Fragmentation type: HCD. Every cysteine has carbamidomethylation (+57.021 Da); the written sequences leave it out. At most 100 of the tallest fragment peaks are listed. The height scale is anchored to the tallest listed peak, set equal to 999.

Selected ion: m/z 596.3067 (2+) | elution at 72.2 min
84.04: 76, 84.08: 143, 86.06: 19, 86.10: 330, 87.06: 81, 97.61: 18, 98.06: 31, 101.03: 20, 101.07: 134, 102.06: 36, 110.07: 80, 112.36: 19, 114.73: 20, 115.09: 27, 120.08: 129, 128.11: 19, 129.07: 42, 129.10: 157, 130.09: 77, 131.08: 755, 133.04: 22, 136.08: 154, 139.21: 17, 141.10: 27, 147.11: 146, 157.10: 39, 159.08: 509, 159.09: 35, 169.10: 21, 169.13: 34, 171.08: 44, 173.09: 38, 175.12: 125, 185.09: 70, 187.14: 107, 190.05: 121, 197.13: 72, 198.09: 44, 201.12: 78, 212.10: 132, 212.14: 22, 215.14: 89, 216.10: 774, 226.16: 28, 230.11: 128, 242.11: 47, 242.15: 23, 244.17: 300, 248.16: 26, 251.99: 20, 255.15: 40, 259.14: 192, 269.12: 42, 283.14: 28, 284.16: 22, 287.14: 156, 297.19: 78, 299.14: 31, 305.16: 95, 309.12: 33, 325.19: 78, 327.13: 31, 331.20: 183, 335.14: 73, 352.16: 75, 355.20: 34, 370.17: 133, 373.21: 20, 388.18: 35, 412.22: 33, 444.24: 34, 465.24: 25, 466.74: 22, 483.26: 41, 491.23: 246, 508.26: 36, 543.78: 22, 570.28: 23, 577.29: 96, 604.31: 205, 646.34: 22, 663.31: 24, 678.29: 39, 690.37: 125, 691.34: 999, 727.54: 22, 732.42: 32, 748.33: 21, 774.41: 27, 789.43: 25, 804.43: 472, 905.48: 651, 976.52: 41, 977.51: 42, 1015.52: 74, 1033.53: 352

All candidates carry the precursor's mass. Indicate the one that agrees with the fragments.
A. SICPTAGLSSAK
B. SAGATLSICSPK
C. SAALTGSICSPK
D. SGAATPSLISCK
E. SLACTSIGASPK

Option B, SAGATLSICSPK. Looking at matched b and y ions, we get 2 for A, 14 for B, 10 for C, 7 for D and 4 for E.

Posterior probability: 99%
Identified fragments:
147.11,y1
244.17,y2
331.20,y3
491.23,y4
604.31,y5
691.34,y6
804.43,y7
905.48,y8
976.52,y9
1033.53,y10
159.08,b2
216.10,b3
287.14,b4
388.18,b5
129.10,y1-H2O
130.09,y1-NH3
226.16,y2-H2O
1015.52,y10-H2O
508.26,y10-H2O++
198.09,b3-H2O
269.12,b4-H2O
370.17,b5-H2O
483.26,b6-H2O
131.08,a2
259.14,a4
101.07,internal AG-CO
129.07,internal AG
157.10,internal SP-CO
173.09,internal AT
185.09,internal SP
187.14,internal TL-CO
197.13,internal TL-H2O
201.12,internal LS
212.10,internal GAT-H2O
215.14,internal TL
230.11,internal GAT
373.21,internal ATLS
84.08,imm(K-NH3)
86.10,imm(L/I)
133.04,imm(C(cam))